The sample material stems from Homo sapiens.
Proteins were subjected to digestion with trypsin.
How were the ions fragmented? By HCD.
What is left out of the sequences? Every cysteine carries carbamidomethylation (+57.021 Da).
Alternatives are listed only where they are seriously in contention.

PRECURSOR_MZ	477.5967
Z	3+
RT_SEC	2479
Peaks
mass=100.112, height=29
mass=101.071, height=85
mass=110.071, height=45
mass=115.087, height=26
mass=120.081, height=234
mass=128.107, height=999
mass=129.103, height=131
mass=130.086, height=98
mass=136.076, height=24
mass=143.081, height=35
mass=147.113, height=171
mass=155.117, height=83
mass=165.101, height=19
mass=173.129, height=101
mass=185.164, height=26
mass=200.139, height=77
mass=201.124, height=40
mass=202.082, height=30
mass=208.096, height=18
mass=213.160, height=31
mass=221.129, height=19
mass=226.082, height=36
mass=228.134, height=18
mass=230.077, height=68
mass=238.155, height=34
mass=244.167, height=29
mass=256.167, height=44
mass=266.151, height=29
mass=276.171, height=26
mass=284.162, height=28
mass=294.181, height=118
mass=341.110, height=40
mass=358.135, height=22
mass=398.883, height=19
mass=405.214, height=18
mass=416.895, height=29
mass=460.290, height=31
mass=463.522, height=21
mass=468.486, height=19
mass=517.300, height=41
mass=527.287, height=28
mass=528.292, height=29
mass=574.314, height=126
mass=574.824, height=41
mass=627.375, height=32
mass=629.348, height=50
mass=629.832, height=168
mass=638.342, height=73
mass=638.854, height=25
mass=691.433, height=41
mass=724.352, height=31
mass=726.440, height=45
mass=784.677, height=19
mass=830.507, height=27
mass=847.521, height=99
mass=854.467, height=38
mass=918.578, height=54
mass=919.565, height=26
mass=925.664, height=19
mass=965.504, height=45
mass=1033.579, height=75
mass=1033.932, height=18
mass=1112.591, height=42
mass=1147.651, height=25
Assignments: y1 147.11, y2 294.18, y5 691.43, y7 847.52, y9 1033.58, y9 2+ 517.30, y10 2+ 574.31, y11 2+ 638.34, b2 284.16, y1-H2O 129.10, y1-NH3 130.09, y2-H2O 276.17, y3-NH3 405.21, y11-H2O 2+ 629.35, y11-NH3 2+ 629.83, b2-H2O 266.15, a1 128.11, a2 256.17, int ND-CO 202.08, int AGV 228.13, int ND 230.08, int QND 358.14, immonium Q 101.07, immonium F 120.08
Candidate: (+42.01)-IQNDAGVRIQFK
Match probability: 99%
PTMs: acetylation on the N-terminus
Formula: C63H103N19O19
Theoretical neutral mass: 1429.7678 Da
Share of listed intensity explained: 67%
Cleavages seen: 7 of 11
Order not shown by the fragments: D4-A5, G6-V7, R8-Q10